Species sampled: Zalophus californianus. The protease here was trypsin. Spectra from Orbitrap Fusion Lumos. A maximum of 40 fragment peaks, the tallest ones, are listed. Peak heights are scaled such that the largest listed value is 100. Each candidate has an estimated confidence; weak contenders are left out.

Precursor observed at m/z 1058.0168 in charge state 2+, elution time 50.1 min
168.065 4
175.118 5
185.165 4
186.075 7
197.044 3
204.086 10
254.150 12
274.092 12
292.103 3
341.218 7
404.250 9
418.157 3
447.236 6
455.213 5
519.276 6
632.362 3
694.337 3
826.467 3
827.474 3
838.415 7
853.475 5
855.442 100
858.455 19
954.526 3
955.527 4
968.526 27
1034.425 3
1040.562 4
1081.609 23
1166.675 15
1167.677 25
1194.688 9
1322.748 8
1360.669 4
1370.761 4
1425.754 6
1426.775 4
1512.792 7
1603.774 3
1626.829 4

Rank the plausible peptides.
STNDANSCQIIIPQNQVNR
Estimated confidence: 0.99

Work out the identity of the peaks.
175.118 y1, 418.157 b4, 838.415 y7-NH3, 855.442 y7, 968.526 y8, 1034.425 b10, 1081.609 y9, 1194.688 y10, 1322.748 y11, 1425.754 y12, 1512.792 y13, 1626.829 y14